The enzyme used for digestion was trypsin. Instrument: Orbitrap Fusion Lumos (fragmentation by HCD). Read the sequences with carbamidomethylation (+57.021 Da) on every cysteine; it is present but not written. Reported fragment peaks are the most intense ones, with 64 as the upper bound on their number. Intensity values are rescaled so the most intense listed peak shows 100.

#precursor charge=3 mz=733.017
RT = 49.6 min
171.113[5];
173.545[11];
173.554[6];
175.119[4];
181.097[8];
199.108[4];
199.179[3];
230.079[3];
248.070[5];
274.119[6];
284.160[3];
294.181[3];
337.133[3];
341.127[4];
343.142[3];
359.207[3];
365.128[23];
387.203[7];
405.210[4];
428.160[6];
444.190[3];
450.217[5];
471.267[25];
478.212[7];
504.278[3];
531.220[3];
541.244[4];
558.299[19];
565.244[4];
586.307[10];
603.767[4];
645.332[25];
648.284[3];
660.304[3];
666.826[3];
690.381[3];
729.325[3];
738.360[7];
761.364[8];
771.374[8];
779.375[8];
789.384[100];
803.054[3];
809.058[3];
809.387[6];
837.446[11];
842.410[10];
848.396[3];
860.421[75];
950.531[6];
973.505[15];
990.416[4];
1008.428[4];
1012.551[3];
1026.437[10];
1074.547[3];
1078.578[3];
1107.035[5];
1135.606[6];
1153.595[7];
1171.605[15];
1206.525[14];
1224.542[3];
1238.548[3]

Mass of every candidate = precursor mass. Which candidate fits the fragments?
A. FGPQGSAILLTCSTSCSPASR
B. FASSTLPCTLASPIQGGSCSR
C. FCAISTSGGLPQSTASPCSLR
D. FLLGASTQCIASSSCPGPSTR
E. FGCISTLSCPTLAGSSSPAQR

Pick E, FGCISTLSCPTLAGSSSPAQR. Ion matches (b and y): 1 for A, 1 for B, 1 for C, 2 for D and 16 for E.

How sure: 99%
Peak labels: 175.119 y1; 471.267 y4; 558.299 y5; 645.332 y6; 789.384 y8; 860.421 y9; 973.505 y10; 1074.547 y11; 1171.605 y12; 586.307 y12(2+); 365.128 b3; 478.212 b4; 565.244 b5; 779.375 b7; 1026.437 b9; 1224.542 b11; 771.374 y8-18; 842.410 y9-18; 1153.595 y12-18; 648.284 b6-18; 761.364 b7-18; 848.396 b8-18; 1008.428 b9-18; 1206.525 b11-18; 337.133 a3; 450.217 a4; 171.113 int PT-28; 181.097 int PT-18; 199.108 int PT; 248.070 int SC; 274.119 int CI